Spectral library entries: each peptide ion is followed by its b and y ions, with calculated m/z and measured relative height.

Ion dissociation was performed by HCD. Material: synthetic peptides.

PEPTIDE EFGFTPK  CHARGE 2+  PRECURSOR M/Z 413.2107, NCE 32
147.1128	171	y1
244.1656	999	y2
246.6445	11	y4++
275.1552	1	y5++
277.1183	7	b2
334.1397	1	b3
345.2133	444	y3
348.6894	20	y6++
492.2816	38	y4
549.3031	504	y5
696.3715	30	y6

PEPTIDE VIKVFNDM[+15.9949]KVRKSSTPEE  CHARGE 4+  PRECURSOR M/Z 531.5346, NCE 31
148.0604	999	y1
213.1598	217	b2
277.1030	27	y2
341.2547	54	b3
374.1558	135	y3
440.3231	96	b4
512.9156	6	y13+++
546.2995	54	b9++
550.3116	12	b14+++
580.8171	67	y10++
583.9942	255	b15+++
616.3451	79	b16+++
637.6595	198	y16+++
659.3593	304	b17+++
675.3542	91	y17+++
711.8483	15	y12++
768.8698	136	y13++
816.4614	46	b7
842.4040	43	y14++
875.4876	35	b15++
891.9382	48	y15++

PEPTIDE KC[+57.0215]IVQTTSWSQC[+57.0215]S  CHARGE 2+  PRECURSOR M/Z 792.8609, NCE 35
106.0499	47	y1
266.0805	999	y2
289.1329	94	b2
394.1391	74	y3
402.2169	116	b3
481.1711	59	y4
501.2854	164	b4
629.3439	185	b5
730.3916	56	b6
831.4393	93	b7
918.4713	177	b8
1191.5826	63	b10

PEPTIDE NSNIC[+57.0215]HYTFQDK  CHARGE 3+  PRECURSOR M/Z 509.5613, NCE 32
147.1128	665	y1
202.0822	524	b2
262.1397	530	y2
269.1370	25	y4++
316.1252	55	b3
390.1983	190	y3
469.7220	509	y7++
537.2667	507	y4
549.7373	999	y8++
606.2793	404	y9++
638.3144	626	y5
663.3008	396	y10++
706.8168	394	y11++
726.2988	43	b6
801.3777	733	y6
938.4366	413	y7
1098.4673	240	y8

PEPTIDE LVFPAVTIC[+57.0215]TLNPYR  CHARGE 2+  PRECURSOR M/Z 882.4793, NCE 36
175.1190	310	y1
213.1598	563	b2
435.2350	285	y3
549.2780	213	y4
662.3621	105	y5
763.4097	220	y6
923.4404	690	y7
1036.5244	418	y8
1137.5721	999	y9
1236.6405	345	y10
1307.6776	334	y11
1404.7303	692	y12
1551.7988	116	y13

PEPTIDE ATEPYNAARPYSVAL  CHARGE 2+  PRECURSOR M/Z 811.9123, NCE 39
132.1019	422	y1
173.0921	269	b2
203.1390	446	y2
302.1347	32	b3
399.1874	22	b4
649.3555	141	y6
805.4567	148	y7
876.4938	371	y8
947.5309	447	y9
974.4690	122	b9
1061.5739	743	y10
1224.6372	408	y11
1321.6899	999	y12
1450.7325	63	y13

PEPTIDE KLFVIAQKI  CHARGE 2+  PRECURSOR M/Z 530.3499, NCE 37
132.1019	123	y1
242.1863	303	b2
260.1969	999	y2
388.2554	145	y3
389.2547	235	b3
459.2926	474	y4
488.3231	383	b4
572.3766	260	y5
601.4072	308	b5
671.4450	166	y6
672.4443	278	b6
800.5029	232	b7
818.5134	353	y7
931.5975	107	y8

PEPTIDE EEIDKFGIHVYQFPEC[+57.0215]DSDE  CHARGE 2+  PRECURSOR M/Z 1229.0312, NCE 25
259.0925	78	b2
372.1765	18	b3
487.2035	36	b4
615.2985	43	b5
625.1770	140	y5
666.3351	10	b11++
730.3644	15	b12++
754.2196	22	y6
762.3668	90	b6
803.8986	21	b13++
819.3883	38	b7
851.2723	999	y7
852.4250	14	b14++
916.9464	32	b15++
932.4724	105	b8
985.9331	81	y16++
996.9617	28	b16++
998.3408	348	y8
1043.4465	32	y17++
1054.4751	126	b17++
1069.5312	118	b9
1097.9911	29	b18++
1099.9886	36	y18++
1126.3993	71	y9
1155.5046	114	b19++
1164.5099	24	y19++
1168.5997	239	b10
1289.4626	118	y10
1331.6631	104	b11
1388.5311	23	y11
1459.7216	128	b12
1525.5900	103	y12
1606.7900	291	b13
1695.6956	49	y14
1703.8428	9	b14
1832.8854	25	b15
1842.7639	26	y15

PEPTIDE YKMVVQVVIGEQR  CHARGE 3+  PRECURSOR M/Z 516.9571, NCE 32
175.1190	223	y1
292.1656	63	b2
301.6665	43	y5++
303.1775	223	y2
375.2044	117	b6++
424.7386	62	b7++
432.2201	54	y3
464.7642	33	y8++
474.2728	34	b8++
489.2416	879	y4
522.2745	71	b4
602.3256	999	y5
621.3429	128	b5
701.3940	451	y6
749.4014	286	b6
800.4625	154	y7
848.4698	351	b7
947.5383	103	b8